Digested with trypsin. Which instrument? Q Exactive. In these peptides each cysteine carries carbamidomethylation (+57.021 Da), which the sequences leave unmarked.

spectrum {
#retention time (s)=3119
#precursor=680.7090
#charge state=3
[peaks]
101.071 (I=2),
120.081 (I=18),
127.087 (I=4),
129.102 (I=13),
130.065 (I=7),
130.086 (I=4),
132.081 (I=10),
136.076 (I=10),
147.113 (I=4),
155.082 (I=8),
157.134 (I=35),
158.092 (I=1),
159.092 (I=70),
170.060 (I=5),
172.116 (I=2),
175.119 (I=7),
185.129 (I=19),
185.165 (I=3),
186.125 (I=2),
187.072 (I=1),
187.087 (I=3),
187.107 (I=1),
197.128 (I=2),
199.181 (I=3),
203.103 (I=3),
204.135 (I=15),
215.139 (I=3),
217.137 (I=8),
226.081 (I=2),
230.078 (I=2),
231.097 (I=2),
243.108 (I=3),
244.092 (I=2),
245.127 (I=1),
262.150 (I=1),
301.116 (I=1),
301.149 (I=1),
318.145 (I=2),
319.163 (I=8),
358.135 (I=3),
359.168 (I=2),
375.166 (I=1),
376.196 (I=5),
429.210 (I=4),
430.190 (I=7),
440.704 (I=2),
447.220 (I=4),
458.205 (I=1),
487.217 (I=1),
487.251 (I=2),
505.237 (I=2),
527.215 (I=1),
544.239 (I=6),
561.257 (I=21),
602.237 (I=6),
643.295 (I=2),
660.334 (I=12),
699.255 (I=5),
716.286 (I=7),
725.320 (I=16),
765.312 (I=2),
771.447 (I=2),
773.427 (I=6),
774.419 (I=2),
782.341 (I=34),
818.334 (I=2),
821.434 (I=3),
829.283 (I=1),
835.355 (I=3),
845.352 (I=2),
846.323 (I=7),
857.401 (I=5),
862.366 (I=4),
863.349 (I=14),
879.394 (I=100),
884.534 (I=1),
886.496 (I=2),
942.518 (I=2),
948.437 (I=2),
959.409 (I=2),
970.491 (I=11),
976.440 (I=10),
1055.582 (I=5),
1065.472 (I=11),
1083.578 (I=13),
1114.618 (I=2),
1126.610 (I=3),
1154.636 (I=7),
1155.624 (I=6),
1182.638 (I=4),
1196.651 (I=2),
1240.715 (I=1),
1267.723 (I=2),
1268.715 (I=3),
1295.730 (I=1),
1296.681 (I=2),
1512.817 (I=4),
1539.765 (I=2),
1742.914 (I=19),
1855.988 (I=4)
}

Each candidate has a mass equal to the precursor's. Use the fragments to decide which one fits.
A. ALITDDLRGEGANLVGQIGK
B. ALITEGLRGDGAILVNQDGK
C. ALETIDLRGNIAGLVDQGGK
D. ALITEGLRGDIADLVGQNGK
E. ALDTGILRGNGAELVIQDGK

ALITEGLRGDGAILVNQDGK, choice B. Series b and y, matched ions: 6 for A, 16 for B, 9 for C, 7 for D and 6 for E.

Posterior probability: 99%
Marked peaks: 101.071 -> Q immonium, 129.102 -> y1-H2O, 130.086 -> y1-NH3, 147.113 -> y1, 157.134 -> a2, 185.129 -> b2, 186.125 -> y2-H2O, 187.107 -> y2-NH3, 204.135 -> y2, 230.078 -> int(GDG), 244.092 -> int(DGA), 301.116 -> int(QDG), 301.149 -> y3-H2O, 319.163 -> y3, 358.135 -> int(NQD), 429.210 -> y4-H2O, 430.190 -> y4-NH3, 447.220 -> y4, 544.239 -> y5-NH3, 561.257 -> y5, 643.295 -> y6-NH3, 660.334 -> y6, 773.427 -> y7, 821.434 -> y16++, 886.496 -> y8, 1055.582 -> a11, 1083.578 -> b11, 1154.636 -> b12, 1267.723 -> b13, 1268.715 -> b13 isotope, 1512.817 -> y15, 1742.914 -> y17, 1855.988 -> y18
Probably co-isolated: KDENDNFIWPGYGENSR, charge 3, m/z 680.97; its peaks: 175.119 -> y1, 262.150 -> y2, 376.196 -> y3, 487.217 -> b4, 505.237 -> y4, 716.286 -> b6, 725.320 -> y6, 782.341 -> y7, 863.349 -> b7, 879.394 -> y8, 976.440 -> b8, 1065.472 -> y9